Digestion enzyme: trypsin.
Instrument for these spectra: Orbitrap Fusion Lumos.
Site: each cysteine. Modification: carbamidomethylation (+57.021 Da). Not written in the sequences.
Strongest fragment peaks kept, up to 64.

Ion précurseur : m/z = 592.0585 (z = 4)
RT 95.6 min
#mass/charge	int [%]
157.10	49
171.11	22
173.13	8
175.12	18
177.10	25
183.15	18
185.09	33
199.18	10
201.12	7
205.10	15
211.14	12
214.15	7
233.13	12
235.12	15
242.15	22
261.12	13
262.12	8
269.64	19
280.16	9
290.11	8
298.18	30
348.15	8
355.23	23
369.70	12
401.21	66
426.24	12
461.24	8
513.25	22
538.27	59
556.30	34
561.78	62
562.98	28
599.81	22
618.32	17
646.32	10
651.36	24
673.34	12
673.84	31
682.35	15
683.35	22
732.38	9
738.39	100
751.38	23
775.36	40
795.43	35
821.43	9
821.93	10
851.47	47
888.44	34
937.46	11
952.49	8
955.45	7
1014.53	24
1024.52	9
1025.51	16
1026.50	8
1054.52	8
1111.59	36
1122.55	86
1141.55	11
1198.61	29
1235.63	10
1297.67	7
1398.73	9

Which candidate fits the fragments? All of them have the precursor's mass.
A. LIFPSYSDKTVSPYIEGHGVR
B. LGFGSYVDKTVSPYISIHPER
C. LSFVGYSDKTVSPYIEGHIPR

B, peptide LGFGSYVDKTVSPYISIHPER. How many b and y ions does each candidate match? 2 for A, 23 for B and 4 for C.

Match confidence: 99%
Peaks accounted for: 175.12 (y1) | 401.21 (y3) | 538.27 (y4) | 269.64 (y4++) | 651.36 (y5) | 738.39 (y6) | 369.70 (y6++) | 851.47 (y7) | 426.24 (y7++) | 1014.53 (y8) | 1111.59 (y9) | 556.30 (y9++) | 1198.61 (y10) | 599.81 (y10++) | 1297.67 (y11) | 1398.73 (y12) | 821.43 (y14++) | 952.49 (y16++) | 1024.52 (y18++) | 683.35 (y18+++) | 732.38 (y19+++) | 751.38 (y20+++) | 171.11 (b2) | 261.12 (y4-NH3++) | 173.13 (internal TV-CO) | 177.10 (internal GF-CO) | 201.12 (internal TV) | 205.10 (internal GF) | 235.12 (internal HP) | 262.12 (internal GFG) | 348.15 (internal SPY) | 461.24 (internal SPYI) | 821.93 (y14++ 13C)
Likely co-fragmented peptide: SPLLQLPHIEEDNLR (3+), giving 185.09 (b2) | 298.18 (b3) | 646.32 (y5) | 775.36 (y6) | 888.44 (y7) | 1122.55 (y9) | 1235.63 (y10)